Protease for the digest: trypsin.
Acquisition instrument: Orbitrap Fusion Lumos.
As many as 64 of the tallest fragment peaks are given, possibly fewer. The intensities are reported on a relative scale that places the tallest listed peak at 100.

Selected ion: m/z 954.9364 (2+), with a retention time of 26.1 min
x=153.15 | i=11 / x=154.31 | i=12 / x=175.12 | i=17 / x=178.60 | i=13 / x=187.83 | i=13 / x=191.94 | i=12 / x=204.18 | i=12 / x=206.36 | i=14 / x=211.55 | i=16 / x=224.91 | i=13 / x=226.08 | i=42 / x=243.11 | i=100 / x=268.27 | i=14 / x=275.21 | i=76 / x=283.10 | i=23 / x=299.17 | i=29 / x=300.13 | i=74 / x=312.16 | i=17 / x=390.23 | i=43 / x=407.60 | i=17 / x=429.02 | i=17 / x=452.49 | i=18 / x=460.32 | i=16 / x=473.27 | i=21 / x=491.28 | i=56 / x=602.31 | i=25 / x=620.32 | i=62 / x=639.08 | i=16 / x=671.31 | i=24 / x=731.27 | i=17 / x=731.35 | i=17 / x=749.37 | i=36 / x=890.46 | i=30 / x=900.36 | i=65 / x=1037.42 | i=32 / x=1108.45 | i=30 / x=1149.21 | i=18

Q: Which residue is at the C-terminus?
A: K, lysine.

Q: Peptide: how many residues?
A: Residues: 16.

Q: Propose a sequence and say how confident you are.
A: NQGLQFIAHC(triox)EETDKK
Confidence: strong

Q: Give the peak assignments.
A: 275.21 (y2); 390.23 (y3); 491.28 (y4); 620.32 (y5); 749.37 (y6); 900.36 (y7); 1037.42 (y8); 1108.45 (y9); 243.11 (b2); 300.13 (b3); 473.27 (y4-H2O); 602.31 (y5-H2O); 731.35 (y6-H2O); 226.08 (b2-NH3); 283.10 (b3-NH3); 671.31 (b6-NH3); 299.17 (internal-QGL)

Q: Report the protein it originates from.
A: Ribosomal RNA small subunit methyltransferase E (Fjoh_4594, A5FB28), residues 156 to 171.